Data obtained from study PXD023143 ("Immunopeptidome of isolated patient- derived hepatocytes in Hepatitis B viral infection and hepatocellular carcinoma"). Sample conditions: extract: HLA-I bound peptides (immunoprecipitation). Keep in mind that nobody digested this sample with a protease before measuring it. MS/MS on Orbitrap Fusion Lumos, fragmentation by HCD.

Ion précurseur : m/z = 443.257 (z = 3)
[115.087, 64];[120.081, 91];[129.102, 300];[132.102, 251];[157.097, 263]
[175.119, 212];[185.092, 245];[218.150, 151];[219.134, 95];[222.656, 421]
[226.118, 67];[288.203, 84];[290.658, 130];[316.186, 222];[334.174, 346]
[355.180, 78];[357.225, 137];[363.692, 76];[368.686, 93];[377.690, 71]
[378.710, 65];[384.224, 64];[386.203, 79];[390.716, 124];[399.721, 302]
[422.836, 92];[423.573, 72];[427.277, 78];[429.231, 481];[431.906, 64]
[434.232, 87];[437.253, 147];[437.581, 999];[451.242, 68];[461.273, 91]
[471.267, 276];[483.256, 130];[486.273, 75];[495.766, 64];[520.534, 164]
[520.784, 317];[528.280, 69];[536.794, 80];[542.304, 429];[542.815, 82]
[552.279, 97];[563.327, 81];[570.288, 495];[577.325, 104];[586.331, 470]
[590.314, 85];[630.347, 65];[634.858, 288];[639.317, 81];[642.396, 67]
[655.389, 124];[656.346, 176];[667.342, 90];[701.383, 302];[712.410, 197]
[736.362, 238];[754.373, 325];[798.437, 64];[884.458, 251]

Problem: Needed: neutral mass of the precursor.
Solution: The value is 1326.749 Da, the product of (m/z − 1.00728) and 3.

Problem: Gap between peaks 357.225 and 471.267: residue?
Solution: A difference of 114.042 is observed; it matches asparagine (N), residue mass 114.043.

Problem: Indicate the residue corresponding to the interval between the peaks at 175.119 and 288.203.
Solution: Here the gap is 113.084, a match for leucine or isoleucine (L/I) with its residue mass of 113.084.

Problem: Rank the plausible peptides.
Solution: RSINQGLDRLR (prob. 99%)

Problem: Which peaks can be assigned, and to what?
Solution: y1 at 175.12, y2 at 288.20, y3 2+ at 222.66, y8 2+ at 486.27, y9 2+ at 542.82, y10 2+ at 586.33, b3 at 357.23, b4 at 471.27, b6 at 656.35, b8 at 884.46, b9 2+ at 520.78, b10 2+ at 577.33, y3-NH3 at 427.28, y4-NH3 at 542.30, y5-NH3 at 655.39, y6-NH3 at 712.41, b6-NH3 at 639.32, precursor-H2O 3+ at 437.25, precursor-NH3 3+ at 437.58
Likely co-fragmented peptide: SPAKGEPSL (2+), giving y1 at 132.10, b2 at 185.09, y2 at 219.13, y3 at 316.19, b4 at 384.22, b6 at 570.29, y6 at 630.35, b7 at 667.34, y7 at 701.38, b8 at 754.37, y8 at 798.44